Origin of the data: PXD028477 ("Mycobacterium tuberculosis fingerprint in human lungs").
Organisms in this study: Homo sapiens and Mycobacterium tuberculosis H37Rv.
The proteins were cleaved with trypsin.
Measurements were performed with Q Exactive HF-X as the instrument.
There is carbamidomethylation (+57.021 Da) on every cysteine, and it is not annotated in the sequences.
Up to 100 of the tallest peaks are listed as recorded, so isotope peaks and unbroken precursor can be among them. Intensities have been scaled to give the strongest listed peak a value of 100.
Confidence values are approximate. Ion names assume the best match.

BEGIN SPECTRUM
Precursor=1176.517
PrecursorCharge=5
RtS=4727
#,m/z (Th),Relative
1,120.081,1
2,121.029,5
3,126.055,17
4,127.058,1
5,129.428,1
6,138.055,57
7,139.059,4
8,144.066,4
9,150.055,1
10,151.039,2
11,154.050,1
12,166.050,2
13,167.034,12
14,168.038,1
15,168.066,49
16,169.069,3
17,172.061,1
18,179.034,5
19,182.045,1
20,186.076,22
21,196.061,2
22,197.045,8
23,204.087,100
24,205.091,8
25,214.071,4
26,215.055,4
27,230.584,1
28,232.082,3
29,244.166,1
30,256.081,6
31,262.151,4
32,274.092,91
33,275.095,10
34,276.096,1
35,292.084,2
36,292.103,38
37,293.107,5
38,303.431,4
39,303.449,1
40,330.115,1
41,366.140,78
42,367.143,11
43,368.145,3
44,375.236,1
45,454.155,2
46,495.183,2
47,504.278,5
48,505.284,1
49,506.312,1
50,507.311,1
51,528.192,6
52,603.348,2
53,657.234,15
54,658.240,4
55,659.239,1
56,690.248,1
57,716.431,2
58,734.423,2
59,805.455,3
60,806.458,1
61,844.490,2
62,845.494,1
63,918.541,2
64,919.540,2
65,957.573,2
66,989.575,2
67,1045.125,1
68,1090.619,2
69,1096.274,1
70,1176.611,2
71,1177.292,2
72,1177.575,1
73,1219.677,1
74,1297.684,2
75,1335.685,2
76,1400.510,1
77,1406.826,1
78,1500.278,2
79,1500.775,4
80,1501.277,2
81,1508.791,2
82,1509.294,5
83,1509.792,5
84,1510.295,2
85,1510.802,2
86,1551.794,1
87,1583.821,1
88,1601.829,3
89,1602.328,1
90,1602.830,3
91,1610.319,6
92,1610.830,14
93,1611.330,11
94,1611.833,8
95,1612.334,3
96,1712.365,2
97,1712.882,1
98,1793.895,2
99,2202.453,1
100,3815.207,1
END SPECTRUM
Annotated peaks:
ion	m/z
y2 +SR	262.15
y3 +I	375.24
y4 +E	504.28
y5 +V	603.35
y6 +L	716.43
y7 +Q	844.49
y8 +L	957.57
b5	506.31
b7 +EV	734.42
b8 +A	805.46
b9 +L	918.54
b10 +A	989.58
b11 +T	1090.62
b12-H2O	1219.68
oxonium HexNAc fragment	138.06
oxonium HexNAc fragment	144.07
oxonium HexNAc-2H2O	168.07
oxonium HexNAc-H2O	186.08
oxonium HexNAc	204.09
oxonium NeuAc-H2O	274.09
oxonium NeuAc	292.10
oxonium HexHexNAc	366.14
oxonium Hex2HexNAc	528.19
oxonium HexHexNAcNeuAc	657.23
Y0^2	1508.79
Y1^2	1610.32
immonium F	120.08
oxonium HexNAc fragment+i	139.06
oxonium HexNAc-2H2O+i	169.07
oxonium HexNAc+i	205.09
oxonium NeuAc-H2O+i	275.10
oxonium NeuAc-H2O+2i	276.10
oxonium NeuAc+i	293.11
oxonium HexHexNAc+i	367.14
oxonium HexHexNAc+2i	368.15
y4+i	505.28
b5+i	507.31
oxonium HexHexNAcNeuAc+i	658.24
oxonium HexHexNAcNeuAc+2i	659.24
b8+i	806.46
y7+i	845.49
b9+i	919.54
Y0^2+i	1509.29
Y0^2+2i	1509.79
Y0^2+3i	1510.30
Y1^2+i	1610.83
Y1^2+2i	1611.33
Y1^2+3i	1611.83
Peptide: VVHAVEVALATFNAESN[Glycan:HexNAc5Hex6NeuAc3]GSYLQLVEISR at M+1
Conf.: probable
Chemical formula: C243H390N44O122
Calculated mass: 5876.5666 Da
Matched intensity: 81%
Bonds covered: 13 of 27
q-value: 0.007
Observed mass: 5877.549 Da (M+1 peak)